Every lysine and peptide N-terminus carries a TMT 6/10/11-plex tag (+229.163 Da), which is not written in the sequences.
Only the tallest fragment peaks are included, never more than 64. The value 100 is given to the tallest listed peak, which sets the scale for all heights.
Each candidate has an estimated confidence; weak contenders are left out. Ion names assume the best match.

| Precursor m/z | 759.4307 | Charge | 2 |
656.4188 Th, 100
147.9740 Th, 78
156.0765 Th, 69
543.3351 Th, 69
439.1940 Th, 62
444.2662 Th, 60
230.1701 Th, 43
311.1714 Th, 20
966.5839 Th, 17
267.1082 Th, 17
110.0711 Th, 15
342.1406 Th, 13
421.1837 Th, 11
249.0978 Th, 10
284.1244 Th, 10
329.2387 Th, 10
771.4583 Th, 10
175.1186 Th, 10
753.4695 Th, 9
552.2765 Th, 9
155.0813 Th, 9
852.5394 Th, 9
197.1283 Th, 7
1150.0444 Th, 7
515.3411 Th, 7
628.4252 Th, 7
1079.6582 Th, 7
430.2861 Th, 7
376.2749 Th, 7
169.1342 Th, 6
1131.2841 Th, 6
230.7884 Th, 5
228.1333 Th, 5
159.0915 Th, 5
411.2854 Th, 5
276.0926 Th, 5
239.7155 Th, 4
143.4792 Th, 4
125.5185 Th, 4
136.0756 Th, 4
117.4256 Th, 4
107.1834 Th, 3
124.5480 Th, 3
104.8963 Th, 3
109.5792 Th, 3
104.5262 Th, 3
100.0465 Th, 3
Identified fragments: 656.4188 is b4, 156.0765 is y1, 543.3351 is b3, 439.1940 is y4, 444.2662 is b2, 230.1701 is cleaved tag, 311.1714 is internal PVN, 966.5839 is b7, 267.1082 is y2-H2O, 110.0711 is immonium H, 342.1406 is y3, 421.1837 is y4-H2O, 284.1244 is internal PGE, 329.2387 is b1, 753.4695 is b5, 552.2765 is y5, 155.0813 is internal PG, 852.5394 is b6, 197.1283 is internal PV, 515.3411 is a3, 628.4252 is a4, 1079.6582 is b8, 169.1342 is internal PV-CO, 228.1333 is internal NL
Likeliest peptide: VDVIPVNLPGEH
Certainty: 99%
Modifications: only the fixed ones
Elemental formula: C66[13C]4H113N16[15N]O20
Mass error: +1.1 ppm
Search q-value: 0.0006
Measured neutral mass: 1516.847 Da

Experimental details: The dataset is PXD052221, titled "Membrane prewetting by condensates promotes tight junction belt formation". Species of origin: Canis lupus familiaris. Sample conditions: strain: MDCK-II. The peptides come from proteins digested with trypsin. Acquisition was done on Orbitrap Fusion Lumos.